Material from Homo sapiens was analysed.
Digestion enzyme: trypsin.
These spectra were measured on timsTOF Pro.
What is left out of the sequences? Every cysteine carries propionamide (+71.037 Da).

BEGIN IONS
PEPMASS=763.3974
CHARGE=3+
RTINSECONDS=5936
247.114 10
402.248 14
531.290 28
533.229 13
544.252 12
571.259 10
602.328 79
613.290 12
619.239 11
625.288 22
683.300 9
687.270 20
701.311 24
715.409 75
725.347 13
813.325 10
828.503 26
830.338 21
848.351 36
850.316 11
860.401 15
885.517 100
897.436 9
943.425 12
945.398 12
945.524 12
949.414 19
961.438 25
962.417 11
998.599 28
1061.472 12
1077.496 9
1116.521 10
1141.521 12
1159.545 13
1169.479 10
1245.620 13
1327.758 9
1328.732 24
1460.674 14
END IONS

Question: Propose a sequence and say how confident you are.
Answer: TQTSDPAM[+15.9949]LPTMIGLLAEAGVR 0.99

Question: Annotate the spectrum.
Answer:
402.248  y4
531.290  y5
602.328  y6
715.409  y7
828.503  y8
885.517  y9
998.599  y10
1327.758  y13
533.229  b5
701.311  b7
848.351  b8
961.438  b9
1159.545  b11
1460.674  b14
683.300  b7-H2O
830.338  b8-H2O
897.436  b9-CH4SO
943.425  b9-H2O
1141.521  b11-H2O

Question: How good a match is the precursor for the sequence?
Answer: Calculated m/z: 763.3923; error: +6.6 ppm.